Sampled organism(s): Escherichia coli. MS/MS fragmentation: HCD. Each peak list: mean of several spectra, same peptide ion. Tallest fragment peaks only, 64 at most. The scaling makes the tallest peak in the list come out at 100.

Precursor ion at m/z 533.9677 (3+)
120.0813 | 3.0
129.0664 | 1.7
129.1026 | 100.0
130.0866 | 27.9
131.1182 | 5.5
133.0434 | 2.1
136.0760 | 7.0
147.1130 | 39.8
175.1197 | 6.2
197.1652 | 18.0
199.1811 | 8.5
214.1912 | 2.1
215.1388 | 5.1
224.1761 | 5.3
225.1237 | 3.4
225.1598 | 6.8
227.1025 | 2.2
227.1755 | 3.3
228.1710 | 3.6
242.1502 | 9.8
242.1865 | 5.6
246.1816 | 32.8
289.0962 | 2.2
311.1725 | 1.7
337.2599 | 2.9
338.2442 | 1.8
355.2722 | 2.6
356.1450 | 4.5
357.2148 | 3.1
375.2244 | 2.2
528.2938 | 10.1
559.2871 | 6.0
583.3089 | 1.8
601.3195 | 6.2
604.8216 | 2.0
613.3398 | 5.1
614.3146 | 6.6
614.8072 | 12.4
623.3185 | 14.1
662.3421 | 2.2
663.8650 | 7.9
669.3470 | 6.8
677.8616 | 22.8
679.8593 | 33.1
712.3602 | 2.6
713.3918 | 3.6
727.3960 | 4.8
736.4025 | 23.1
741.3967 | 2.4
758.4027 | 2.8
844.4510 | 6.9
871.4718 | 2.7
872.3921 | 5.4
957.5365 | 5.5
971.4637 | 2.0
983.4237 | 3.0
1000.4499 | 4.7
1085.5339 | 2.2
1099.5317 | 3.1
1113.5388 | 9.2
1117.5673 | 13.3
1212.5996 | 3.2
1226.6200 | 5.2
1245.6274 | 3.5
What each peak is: y1-H2O+ 129.1026, y1-NH3+ 130.0866, immonium C(cam) 133.0434, y1+ 147.1130, int. LL-CO 199.1811, a2+ 214.1912, b2-H2O+ 224.1761, b2-NH3+ 225.1598, int. PE 227.1025, int. LL 227.1755, y2-H2O+ 228.1710, int. LQ 242.1502, b2+ 242.1865, y2+ 246.1816, int. QC[+57.0215] 289.0962, b3-H2O+ 337.2599, b3-NH3+ 338.2442, b3+ 355.2722, int. PEE 356.1450, y3-H2O+ 357.2148, y3+ 375.2244, p-NH3+++ 528.2938, y9++ 559.2871, y5-H2O+ 583.3089, y5+ 601.3195, b10-NH3++ 604.8216, b10++ 613.3398, y10-H2O++ 614.3146, y10-NH3++ 614.8072, y10++ 623.3185, b11-NH3++ 669.3470, b11++ 677.8616, y11++ 679.8593, b12++ 727.3960, y12++ 736.4025, y7+ 844.4510, y8+ 957.5365, y9+ 1117.5673, y10+ 1245.6274
Proposed peptides:
- KLLQC[+57.0215]LSRPEEVK: secure
Molecular formula: C69H122N20O21S
Calculated monoisotopic mass: 1598.8814 Da
Backbone bonds with an ion: 10 of 12